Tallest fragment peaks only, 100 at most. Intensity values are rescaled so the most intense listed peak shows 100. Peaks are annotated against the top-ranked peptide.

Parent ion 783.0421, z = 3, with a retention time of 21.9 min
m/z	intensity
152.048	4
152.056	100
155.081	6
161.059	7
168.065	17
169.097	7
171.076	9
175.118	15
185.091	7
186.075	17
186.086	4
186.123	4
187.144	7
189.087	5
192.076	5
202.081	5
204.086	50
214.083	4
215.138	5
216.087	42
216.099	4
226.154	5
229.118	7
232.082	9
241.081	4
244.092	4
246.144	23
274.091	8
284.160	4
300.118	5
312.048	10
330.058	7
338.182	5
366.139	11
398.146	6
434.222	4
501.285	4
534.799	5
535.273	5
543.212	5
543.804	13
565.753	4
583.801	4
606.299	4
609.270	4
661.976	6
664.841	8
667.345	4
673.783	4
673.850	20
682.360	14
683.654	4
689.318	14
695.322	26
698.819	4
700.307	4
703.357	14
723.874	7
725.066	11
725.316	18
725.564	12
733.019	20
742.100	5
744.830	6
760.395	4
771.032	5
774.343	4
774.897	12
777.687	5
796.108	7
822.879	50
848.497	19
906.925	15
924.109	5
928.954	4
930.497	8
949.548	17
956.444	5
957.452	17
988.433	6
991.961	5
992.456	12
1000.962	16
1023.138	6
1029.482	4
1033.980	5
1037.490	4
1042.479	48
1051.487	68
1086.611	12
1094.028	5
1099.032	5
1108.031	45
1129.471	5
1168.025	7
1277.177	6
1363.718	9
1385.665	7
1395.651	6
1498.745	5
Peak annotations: 246.144 y2 +LN, 434.222 y4 +ST, 535.273 y5 +T, 606.299 y6 +A, 703.357 y7 +P, 930.497 y9 +AR, 689.318 b9, 988.433 b12 +PSD, 565.753 b14^2+ +AA, 609.270 b15^2+ +S, 673.783 b16^2+ +E, 744.830 b18^2+ +AA, 822.879 b19^2+ +R, 906.925 b21^2+ +PA, 957.452 b22^2+ +T, 1000.962 b23^2+ +S, 1051.487 b24^2+ +T, 1108.031 b25^2+ +L, 229.118 y2-NH3, 214.083 b3-H2O, 543.212 b8-H2O, 700.307 b17-H2O^2+, 991.961 b23-H2O^2+, 992.456 b23-NH3^2+, 1042.479 b24-H2O^2+, 1099.032 b25-H2O^2+, 202.081 SGG internal, 216.099 SGA internal, 300.118 PSD internal
Putative peptide: GSSGGSGAKPSDAASEAARPATSTLN, very strong
Modified residues: none
Elemental formula: C93H155N31O40
Calculated monoisotopic mass: 2346.1048 Da
Explained intensity: 36%
Order not fixed by the main ion series: G1-K9, P10-D12

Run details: For digestion, trypsin was used. The fragmentation method was HCD.